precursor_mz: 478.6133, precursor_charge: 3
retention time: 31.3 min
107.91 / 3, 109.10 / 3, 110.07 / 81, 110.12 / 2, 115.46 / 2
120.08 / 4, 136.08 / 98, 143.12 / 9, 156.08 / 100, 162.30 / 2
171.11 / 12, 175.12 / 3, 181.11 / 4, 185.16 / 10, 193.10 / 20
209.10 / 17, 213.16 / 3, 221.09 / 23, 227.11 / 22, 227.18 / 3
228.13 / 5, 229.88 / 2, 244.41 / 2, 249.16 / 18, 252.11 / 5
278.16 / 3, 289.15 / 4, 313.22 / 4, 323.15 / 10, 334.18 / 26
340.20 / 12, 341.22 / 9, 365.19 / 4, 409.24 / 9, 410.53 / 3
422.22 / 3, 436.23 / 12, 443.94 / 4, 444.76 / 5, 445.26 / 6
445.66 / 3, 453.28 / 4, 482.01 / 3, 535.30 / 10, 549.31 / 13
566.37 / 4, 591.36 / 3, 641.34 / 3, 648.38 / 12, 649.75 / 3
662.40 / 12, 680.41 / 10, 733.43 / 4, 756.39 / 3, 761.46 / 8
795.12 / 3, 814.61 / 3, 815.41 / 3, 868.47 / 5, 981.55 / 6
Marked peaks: 156.08 = y1 +H, 227.11 = y2 +A, 340.20 = y3 +L, 453.28 = y4 +L, 566.37 = y5 +L, 680.41 = y6 +N, 409.24 = y7²⁺ +H, 444.76 = y8²⁺ +A, 171.11 = b2 +LG, 334.18 = b3 +Y, 868.47 = b8, 981.55 = b9 +L, 209.10 = y2-H2O, 143.12 = a2, 185.16 = int(LV-CO), 193.10 = int(GY-CO), 213.16 = int(LV), 221.09 = int(GY), 227.18 = int(LL), 228.13 = int(NL), 252.11 = int(HN), 323.15 = int(AHN), 341.22 = int(NLL), 365.19 = int(HNL), 422.22 = int(VAHN), 436.23 = int(AHNL), 110.07 = imm. H, 136.08 = imm. Y, 445.26 = y8²⁺ iso1
Proposed sequence: LGYLVAHNLLLAH (prob. 0.99)
Precursor error: -0.7 ppm | Protein's organism: Homo sapiens | Residues the ladder does not order: L1-G2, L4-V5

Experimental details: Sample from Homo sapiens. Tissue/cell lysates in RIPA, 50 ug run on SDS-PAGE, 75-150 kDa band excised, in-gel trypsin digestion without alkylation, nanoLC Dionex Ultimate 3000 with Q Exactive PRM. Sample details: method: PRM, Q Exactive, gel band 75-150 kDa; material: recombinant human full-length alpha-Klotho protein (control). How were the ions fragmented? By HCD.